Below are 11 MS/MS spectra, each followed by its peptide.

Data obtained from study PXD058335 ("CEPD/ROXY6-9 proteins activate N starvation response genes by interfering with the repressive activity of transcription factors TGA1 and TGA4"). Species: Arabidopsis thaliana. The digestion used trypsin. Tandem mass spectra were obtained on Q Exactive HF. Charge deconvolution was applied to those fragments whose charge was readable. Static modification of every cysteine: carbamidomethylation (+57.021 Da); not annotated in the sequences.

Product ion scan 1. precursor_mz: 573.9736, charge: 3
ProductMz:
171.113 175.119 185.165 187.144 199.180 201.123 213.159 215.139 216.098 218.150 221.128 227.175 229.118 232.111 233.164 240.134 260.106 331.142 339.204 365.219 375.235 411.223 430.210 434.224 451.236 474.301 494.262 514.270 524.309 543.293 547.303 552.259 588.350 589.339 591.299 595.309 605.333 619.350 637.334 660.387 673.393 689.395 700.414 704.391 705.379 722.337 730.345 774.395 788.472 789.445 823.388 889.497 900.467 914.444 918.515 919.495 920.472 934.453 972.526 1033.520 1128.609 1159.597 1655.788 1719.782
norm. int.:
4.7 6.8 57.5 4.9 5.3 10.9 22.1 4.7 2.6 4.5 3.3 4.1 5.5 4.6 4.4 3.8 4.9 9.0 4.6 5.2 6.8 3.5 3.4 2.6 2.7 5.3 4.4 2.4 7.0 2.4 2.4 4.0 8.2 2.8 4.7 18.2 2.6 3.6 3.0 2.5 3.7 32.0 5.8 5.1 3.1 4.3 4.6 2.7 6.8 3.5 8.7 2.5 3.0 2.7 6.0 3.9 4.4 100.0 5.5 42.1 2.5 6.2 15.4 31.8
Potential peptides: {"GICVLSGSGTVTNVSIR": "firm, 99%"}
Mods: only the fixed ones | Bonds covered: 12 of 16 | Observed mass: 1718.899 Da | Order not fixed by the main ion series: G1-I2, S6-S8, S15-I16
Fragment ions:
175.12 → y1
375.24 → y3
474.30 → y4
588.35 → y5
689.40 → y6
788.47 → y7
889.50 → y8
171.11 → b2
331.14 → b3
430.21 → b4
543.29 → b5
774.40 → b8
1159.60 → y12-H2O
637.33 → y13-NH3++
914.44 → b10-H2O

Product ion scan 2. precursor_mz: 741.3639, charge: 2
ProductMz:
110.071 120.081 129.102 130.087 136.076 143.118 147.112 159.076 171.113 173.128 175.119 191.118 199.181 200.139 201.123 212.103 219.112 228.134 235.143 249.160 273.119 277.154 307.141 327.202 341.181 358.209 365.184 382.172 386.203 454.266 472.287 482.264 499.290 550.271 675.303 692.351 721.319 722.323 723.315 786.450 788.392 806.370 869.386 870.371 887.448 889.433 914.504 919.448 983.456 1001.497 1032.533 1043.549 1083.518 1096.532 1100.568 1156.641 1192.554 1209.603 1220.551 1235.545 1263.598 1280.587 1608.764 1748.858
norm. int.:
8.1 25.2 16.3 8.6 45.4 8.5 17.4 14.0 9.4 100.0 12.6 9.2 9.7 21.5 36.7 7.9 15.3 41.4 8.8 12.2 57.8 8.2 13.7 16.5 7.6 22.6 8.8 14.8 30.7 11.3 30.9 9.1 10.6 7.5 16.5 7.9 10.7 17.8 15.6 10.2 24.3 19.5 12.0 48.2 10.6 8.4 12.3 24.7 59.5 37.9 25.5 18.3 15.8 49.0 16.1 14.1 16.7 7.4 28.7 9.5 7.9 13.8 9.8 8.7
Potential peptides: {"SANILLDENFM(+15.99)AK": "firm, 99%"}
Mods: oxidation on M11 | Bonds covered: 7 of 12 | Observed mass: 1480.713 Da | Order not fixed by the main ion series: S1-A2, D7-F10, M11-A12
Fragment ions:
147.11 → y1
365.18 → y3
870.37 → y7
983.46 → y8
1096.53 → y9
1209.60 → y10
159.08 → b2
273.12 → b3
386.20 → b4
499.29 → b5
129.10 → y1-H2O
130.09 → y1-NH3
200.14 → y2-H2O
201.12 → y2-NH3
806.37 → y7-CH4SO
919.45 → y8-CH4SO
1032.53 → y9-CH4SO
482.26 → b5-NH3
358.21 → a4
120.08 → Imm-F

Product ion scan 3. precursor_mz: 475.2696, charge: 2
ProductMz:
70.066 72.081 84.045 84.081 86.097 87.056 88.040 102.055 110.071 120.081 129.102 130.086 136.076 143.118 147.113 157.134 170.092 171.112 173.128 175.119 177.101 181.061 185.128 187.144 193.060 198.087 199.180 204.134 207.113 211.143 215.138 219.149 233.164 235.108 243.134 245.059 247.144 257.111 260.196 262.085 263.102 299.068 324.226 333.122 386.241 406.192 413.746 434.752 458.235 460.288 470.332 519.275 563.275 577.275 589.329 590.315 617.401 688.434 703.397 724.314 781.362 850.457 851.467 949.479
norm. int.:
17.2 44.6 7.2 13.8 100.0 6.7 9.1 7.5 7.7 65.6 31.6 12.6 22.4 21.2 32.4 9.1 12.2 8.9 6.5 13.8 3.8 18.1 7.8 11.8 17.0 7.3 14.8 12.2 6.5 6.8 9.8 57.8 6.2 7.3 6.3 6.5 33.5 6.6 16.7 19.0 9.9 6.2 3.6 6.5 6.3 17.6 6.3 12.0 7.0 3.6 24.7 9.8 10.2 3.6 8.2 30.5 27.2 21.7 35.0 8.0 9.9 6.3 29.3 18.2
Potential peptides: {"VFLAISDGK": "firm, 99%"}
Mods: none | Bonds covered: 7 of 8 | Observed mass: 948.525 Da | Order not fixed by the main ion series: S6-D7
Fragment ions:
147.11 → y1
204.13 → y2
406.19 → y4
519.28 → y5
590.32 → y6
703.40 → y7
850.46 → y8
247.14 → b2
129.10 → y1-H2O
130.09 → y1-NH3
219.15 → a2
157.13 → int. LA-CO
185.13 → int. LA
72.08 → Imm-V
84.08 → Imm-K-NH3
86.10 → Imm-L/I
88.04 → Imm-D
120.08 → Imm-F

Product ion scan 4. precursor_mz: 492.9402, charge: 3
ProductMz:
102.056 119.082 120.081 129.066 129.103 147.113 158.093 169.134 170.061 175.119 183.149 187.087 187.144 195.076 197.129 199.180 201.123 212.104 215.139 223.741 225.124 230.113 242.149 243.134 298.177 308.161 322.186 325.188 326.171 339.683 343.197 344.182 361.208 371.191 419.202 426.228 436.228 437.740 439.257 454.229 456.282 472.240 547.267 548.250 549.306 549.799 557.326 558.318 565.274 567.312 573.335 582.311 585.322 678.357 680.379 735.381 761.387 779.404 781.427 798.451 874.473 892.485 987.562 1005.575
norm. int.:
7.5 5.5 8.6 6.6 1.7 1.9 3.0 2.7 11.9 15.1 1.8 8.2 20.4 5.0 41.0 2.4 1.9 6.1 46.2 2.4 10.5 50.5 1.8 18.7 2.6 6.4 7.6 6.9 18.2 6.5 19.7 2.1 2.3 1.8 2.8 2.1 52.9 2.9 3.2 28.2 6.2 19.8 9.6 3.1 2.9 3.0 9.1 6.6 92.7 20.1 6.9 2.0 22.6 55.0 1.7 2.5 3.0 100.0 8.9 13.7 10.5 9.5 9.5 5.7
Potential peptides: {"EITQLLTLENFR": "firm, 99%"}
Mods: none | Bonds covered: 10 of 11 | Observed mass: 1475.799 Da | Order not fixed by the main ion series: E1-I2
Fragment ions:
175.12 → y1
322.19 → y2
436.23 → y3
565.27 → y4
678.36 → y5
339.68 → y5++
779.40 → y6
892.49 → y7
1005.58 → y8
567.31 → y9++
243.13 → b2
344.18 → b3
472.24 → b4
585.32 → b5
158.09 → y1-NH3
419.20 → y3-NH3
547.27 → y4-H2O
548.25 → y4-NH3
761.39 → y6-H2O
874.47 → y7-H2O
437.74 → y7-H2O++
987.56 → y8-H2O
558.32 → y9-H2O++
225.12 → b2-H2O
326.17 → b3-H2O
454.23 → b4-H2O
102.06 → a1
215.14 → a2
557.33 → a5
212.10 → int. TQ-H2O
230.11 → int. TQ
242.15 → int. QL
325.19 → int. ITQ-H2O
343.20 → int. ITQ
456.28 → int. ITQL
120.08 → Imm-F

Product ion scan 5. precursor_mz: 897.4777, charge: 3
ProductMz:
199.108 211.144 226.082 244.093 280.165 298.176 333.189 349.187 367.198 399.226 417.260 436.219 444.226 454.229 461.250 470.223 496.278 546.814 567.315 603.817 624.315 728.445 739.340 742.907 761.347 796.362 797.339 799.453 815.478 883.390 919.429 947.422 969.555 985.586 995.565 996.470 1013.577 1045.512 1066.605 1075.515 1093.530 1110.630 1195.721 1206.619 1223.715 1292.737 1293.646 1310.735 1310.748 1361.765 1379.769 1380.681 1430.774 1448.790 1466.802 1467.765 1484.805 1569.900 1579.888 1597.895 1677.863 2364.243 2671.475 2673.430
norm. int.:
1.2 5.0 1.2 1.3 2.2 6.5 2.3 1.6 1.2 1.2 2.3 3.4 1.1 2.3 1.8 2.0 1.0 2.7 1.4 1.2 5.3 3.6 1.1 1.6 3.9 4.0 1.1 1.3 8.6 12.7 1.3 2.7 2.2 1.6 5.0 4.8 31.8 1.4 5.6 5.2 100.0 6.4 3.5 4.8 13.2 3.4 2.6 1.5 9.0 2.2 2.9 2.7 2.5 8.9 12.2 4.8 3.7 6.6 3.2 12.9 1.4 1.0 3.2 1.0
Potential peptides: {"FLRPTLSPTPISSSIPLSGDYQWK": "firm, 99%"}
Mods: none | Bonds covered: 17 of 23 | Observed mass: 2689.411 Da | Order not fixed by the main ion series: F1-R3, P4-L6, P8-T9, W23-K24
Fragment ions:
333.19 → y2
461.25 → y3
624.32 → y4
739.34 → y5
796.36 → y6
883.39 → y7
996.47 → y8
1093.53 → y9
1206.62 → y10
603.82 → y10++
1293.65 → y11
1380.68 → y12
417.26 → b3
728.45 → b6
815.48 → b7
1013.58 → b9
1110.63 → b10
1223.72 → b11
1310.75 → b12
1484.81 → b14
742.91 → b14++
1597.90 → b15
799.45 → b15++
444.23 → y3-NH3
1075.52 → y9-H2O
995.57 → b9-H2O
546.81 → b10-H2O++
1292.74 → b12-H2O
1379.77 → b13-H2O
1466.80 → b14-H2O
1579.89 → b15-H2O
985.59 → a9
1195.72 → a11
1569.90 → a15
199.11 → int. PT
211.14 → int. PI
280.17 → int. LSP-H2O
298.18 → int. LSP
399.23 → int. PTLS
470.22 → int. PLSGD
496.28 → int. PTLSP

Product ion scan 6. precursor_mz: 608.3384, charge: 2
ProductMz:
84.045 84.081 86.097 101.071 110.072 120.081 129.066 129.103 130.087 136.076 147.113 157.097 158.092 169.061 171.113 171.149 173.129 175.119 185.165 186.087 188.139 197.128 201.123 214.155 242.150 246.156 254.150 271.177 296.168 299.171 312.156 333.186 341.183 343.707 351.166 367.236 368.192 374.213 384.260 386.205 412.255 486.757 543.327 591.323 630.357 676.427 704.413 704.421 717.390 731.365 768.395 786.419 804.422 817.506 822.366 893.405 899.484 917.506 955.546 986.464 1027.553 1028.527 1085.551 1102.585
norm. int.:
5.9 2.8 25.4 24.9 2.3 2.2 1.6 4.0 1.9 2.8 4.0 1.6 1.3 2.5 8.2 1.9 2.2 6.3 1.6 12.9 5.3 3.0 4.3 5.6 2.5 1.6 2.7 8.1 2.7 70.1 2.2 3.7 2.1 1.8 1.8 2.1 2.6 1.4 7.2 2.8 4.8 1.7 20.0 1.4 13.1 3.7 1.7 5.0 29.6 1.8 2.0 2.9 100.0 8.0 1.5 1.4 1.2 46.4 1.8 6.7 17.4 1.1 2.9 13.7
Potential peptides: {"IGQISSSPLSAR": "firm, 99%"}
Mods: none | Bonds covered: 10 of 11 | Observed mass: 1214.662 Da | Order not fixed by the main ion series: P8-L9
Fragment ions:
175.12 → y1
246.16 → y2
333.19 → y3
543.33 → y5
630.36 → y6
717.39 → y7
804.42 → y8
917.51 → y9
1102.59 → y11
171.11 → b2
299.17 → b3
412.26 → b4
158.09 → y1-NH3
1027.55 → y10-H2O
1085.55 → y11-NH3
271.18 → a3
384.26 → a4
173.13 → int. IS-CO
186.09 → int. GQ
201.12 → int. IS
214.16 → int. QI-CO
242.15 → int. QI
386.21 → int. GQIS
84.05 → Imm-Q-NH3
86.10 → Imm-L/I
101.07 → Imm-Q

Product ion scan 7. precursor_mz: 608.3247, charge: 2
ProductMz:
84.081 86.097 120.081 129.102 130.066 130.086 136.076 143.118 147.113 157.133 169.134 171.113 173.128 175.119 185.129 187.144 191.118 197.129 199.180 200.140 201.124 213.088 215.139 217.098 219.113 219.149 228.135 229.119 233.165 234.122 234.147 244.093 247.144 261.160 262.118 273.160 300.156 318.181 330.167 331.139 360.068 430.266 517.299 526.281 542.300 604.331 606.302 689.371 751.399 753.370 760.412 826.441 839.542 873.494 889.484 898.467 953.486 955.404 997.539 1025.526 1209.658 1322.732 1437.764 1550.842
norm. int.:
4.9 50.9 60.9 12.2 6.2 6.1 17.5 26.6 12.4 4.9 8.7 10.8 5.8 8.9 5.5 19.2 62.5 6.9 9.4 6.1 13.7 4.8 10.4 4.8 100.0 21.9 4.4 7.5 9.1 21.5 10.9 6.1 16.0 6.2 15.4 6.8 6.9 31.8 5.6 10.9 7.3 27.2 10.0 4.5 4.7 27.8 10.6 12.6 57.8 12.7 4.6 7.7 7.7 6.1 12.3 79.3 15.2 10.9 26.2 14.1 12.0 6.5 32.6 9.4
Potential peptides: {"AFVFFSSPVSK": "firm, 99%"}
Mods: none | Bonds covered: 8 of 10 | Observed mass: 1214.635 Da | Order not fixed by the main ion series: A1-F2, P8-V9
Fragment ions:
147.11 → y1
234.15 → y2
430.27 → y4
517.30 → y5
604.33 → y6
751.40 → y7
898.47 → y8
997.54 → y9
219.11 → b2
318.18 → b3
129.10 → y1-H2O
130.09 → y1-NH3
191.12 → a2
169.13 → int. PV-CO
197.13 → int. PV
219.15 → int. FV-CO
247.14 → int. FV
84.08 → Imm-K-NH3
120.08 → Imm-F

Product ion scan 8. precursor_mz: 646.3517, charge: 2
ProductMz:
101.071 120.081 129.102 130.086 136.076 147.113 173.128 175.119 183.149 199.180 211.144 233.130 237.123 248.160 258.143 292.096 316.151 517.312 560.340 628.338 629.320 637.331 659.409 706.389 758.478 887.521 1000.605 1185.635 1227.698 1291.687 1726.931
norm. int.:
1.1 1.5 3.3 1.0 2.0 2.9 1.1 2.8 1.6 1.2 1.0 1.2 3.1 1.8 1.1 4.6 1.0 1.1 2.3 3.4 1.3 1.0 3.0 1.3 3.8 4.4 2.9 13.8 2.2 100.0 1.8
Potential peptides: {"SGM(+15.99)LEVVAQTIK": "good, 90%"}
Mods: oxidation on M3 | Bonds covered: 6 of 11 | Observed mass: 1290.689 Da | Order not fixed by the main ion series: S1-M3, A8-I11
Fragment ions:
147.11 → y1
560.34 → y5
659.41 → y6
758.48 → y7
887.52 → y8
1000.61 → y9
292.10 → b3
129.10 → y1-H2O
130.09 → y1-NH3
1291.69 → prec
101.07 → Imm-Q

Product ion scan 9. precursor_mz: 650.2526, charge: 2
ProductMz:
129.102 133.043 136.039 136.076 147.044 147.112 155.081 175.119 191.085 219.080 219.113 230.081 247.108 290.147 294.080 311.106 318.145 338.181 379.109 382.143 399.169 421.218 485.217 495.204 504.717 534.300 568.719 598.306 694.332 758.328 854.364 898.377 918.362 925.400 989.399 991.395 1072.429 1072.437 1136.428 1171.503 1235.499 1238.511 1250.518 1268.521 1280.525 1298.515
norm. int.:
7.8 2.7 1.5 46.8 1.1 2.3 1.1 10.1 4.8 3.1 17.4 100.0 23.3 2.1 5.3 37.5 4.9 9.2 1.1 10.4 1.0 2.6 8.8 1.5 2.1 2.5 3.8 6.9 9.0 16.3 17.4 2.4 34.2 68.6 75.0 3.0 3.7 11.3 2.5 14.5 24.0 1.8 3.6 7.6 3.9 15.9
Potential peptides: {"YM(+15.99)ACCLM(+15.99)YR": "firm, 99%"}
Mods: oxidation on M2 and oxidation on M7 | Bonds covered: 8 of 8 | Observed mass: 1298.491 Da | Order not fixed by the main ion series: none
Fragment ions:
175.12 → y1
338.18 → y2
485.22 → y3
598.31 → y4
758.33 → y5
918.36 → y6
989.40 → y7
495.20 → y7++
1136.43 → y8
568.72 → y8++
311.11 → b2
382.14 → b3
421.22 → y3-CH4SO
534.30 → y4-CH4SO
694.33 → y5-CH4SO
854.36 → y6-CH4SO
925.40 → y7-CH4SO
1072.44 → y8-CH4SO
247.11 → b2-CH4SO
318.15 → b3-CH4SO
191.09 → int. M(+15.99)A-CO
219.08 → int. M(+15.99)A
379.11 → int. M(+15.99)AC
133.04 → Imm-C(cam)
136.08 → Imm-Y

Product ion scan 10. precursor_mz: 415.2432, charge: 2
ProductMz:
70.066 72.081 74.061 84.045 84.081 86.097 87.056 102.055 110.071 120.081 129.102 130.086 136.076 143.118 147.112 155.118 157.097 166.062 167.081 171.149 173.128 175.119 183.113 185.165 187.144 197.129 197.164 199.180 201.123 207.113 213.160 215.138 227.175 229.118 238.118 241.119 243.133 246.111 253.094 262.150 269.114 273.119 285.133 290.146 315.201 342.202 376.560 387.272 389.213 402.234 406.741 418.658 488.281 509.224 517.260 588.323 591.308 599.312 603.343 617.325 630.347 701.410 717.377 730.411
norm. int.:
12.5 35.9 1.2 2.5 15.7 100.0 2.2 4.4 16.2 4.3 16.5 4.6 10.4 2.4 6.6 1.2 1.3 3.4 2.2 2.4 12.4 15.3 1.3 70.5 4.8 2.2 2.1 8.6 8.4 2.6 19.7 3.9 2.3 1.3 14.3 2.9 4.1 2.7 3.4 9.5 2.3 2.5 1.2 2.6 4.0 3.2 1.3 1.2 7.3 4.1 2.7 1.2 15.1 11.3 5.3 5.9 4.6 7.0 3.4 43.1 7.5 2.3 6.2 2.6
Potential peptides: {"VIEVVDR": "firm, 99%"}
Mods: none | Bonds covered: 6 of 6 | Observed mass: 828.472 Da | Order not fixed by the main ion series: none
Fragment ions:
175.12 → y1
290.15 → y2
389.21 → y3
488.28 → y4
617.33 → y5
730.41 → y6
213.16 → b2
342.20 → b3
273.12 → y2-NH3
599.31 → y5-H2O
185.17 → a2
201.12 → int. EV-CO
215.14 → int. IE-CO
229.12 → int. EV
243.13 → int. IE
72.08 → Imm-V
84.05 → Imm-E-H2O
86.10 → Imm-L/I
102.06 → Imm-E

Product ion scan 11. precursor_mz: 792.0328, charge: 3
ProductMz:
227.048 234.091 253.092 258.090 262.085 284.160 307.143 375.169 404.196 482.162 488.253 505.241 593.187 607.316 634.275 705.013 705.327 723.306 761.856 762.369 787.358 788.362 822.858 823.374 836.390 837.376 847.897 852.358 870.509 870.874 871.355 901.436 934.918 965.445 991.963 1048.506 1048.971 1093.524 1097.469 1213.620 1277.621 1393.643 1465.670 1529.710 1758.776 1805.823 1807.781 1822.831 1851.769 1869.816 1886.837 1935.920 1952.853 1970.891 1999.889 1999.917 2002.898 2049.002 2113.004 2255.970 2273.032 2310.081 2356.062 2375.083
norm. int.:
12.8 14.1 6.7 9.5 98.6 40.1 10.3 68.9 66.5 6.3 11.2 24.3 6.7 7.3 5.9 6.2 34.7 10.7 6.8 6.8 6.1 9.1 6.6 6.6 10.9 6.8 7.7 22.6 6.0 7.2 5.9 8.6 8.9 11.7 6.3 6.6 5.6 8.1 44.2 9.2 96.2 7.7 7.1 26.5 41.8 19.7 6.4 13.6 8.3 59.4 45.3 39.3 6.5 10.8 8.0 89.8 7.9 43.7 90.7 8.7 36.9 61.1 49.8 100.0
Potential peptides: {"TCLLQNDHDPSKLM(+15.99)AETPCK": "firm, 99%"}
Mods: oxidation on M14 | Bonds covered: 13 of 19 | Observed mass: 2373.077 Da | Order not fixed by the main ion series: N6-D7, H8-D9, P10-K12, A15-E16, C19-K20
Fragment ions:
307.14 → y2
404.20 → y3
505.24 → y4
705.33 → y6
852.36 → y7
965.45 → y8
1277.62 → y11
1529.71 → y13
1758.78 → y15
1886.84 → y16
1999.92 → y17
2113.00 → y18
2273.03 → y19
262.09 → b2
375.17 → b3
488.25 → b4
1097.47 → b9
1970.89 → b17
788.36 → y7-CH4SO
1213.62 → y11-CH4SO
1822.83 → y16-CH4SO
934.92 → y16-H2O++
1935.92 → y17-CH4SO
2049.00 → y18-CH4SO
234.09 → a2
253.09 → int. DH
258.09 → int. PC
482.16 → int. NDHD